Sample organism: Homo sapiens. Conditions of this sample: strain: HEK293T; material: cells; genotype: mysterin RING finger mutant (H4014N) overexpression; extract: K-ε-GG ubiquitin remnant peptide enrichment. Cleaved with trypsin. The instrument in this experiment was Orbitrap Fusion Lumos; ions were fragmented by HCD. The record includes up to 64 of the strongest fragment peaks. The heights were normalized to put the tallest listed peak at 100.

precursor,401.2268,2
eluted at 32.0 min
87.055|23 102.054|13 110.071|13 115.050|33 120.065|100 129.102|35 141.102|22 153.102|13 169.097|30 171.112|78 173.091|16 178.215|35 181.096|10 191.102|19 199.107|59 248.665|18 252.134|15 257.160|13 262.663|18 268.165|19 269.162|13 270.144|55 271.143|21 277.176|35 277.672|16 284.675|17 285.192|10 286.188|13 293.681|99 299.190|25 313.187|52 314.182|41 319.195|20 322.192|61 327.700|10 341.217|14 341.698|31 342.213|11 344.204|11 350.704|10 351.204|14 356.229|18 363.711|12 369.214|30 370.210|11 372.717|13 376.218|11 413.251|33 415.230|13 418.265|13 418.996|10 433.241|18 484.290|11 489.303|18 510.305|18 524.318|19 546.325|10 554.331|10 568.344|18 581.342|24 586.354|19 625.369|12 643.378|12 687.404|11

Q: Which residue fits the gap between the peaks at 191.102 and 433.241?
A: The residue matching the gap of 242.139 is lysine (K) with a diglycine remnant of ubiquitin, residue mass 242.138.

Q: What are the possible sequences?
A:
- TPAVK[GG]AT [99%]

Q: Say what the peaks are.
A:
| m/z | ion |
|---|---|
| 102.054 | y1-H2O |
| 120.065 | y1 |
| 171.112 | a2 |
| 173.091 | y2-H2O |
| 181.096 | b2-H2O |
| 191.102 | y2 |
| 199.107 | b2 |
| 252.134 | b3-H2O |
| 268.165 | int PAV |
| 270.144 | b3 |
| 341.217 | a4 |
| 341.698 | b6^2+ |
| 350.704 | y6^2+ |
| 351.204 | b4-H2O |
| 369.214 | b4 |
| 413.251 | int AVK[GG] |
| 415.230 | y3-H2O |
| 433.241 | y3 |
| 484.290 | int AVK[GG]A |
| 510.305 | int PAVK[GG] |
| 581.342 | int PAVK[GG]A |

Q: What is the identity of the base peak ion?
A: Identity of m/z 120.065: y1 - the last residue (T), charge 1+.